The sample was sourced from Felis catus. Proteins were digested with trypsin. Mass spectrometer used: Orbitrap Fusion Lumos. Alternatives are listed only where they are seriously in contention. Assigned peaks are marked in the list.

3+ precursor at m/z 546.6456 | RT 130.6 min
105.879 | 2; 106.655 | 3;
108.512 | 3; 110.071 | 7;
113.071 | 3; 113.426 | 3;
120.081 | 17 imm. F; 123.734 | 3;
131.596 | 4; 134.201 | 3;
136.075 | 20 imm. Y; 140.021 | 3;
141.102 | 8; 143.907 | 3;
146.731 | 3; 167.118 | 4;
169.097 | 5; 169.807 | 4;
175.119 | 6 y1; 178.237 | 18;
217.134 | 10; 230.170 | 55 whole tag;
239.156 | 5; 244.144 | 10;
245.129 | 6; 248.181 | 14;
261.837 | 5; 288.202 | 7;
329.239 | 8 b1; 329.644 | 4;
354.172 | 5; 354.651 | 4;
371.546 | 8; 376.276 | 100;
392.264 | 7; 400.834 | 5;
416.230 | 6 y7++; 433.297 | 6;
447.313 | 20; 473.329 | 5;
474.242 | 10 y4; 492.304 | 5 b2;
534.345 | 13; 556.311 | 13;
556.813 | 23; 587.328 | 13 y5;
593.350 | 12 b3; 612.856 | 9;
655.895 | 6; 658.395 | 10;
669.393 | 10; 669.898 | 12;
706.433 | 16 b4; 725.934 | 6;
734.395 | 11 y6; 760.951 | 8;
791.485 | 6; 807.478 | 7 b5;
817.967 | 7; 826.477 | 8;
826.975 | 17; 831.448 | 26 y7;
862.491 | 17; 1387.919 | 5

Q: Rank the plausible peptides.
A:
- [+229.1629]-VYTLTPFLANNR	very strong

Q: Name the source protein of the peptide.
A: Beta-arrestin-1 (ARRB1, A0ABI8A6F0), residues 283 to 294.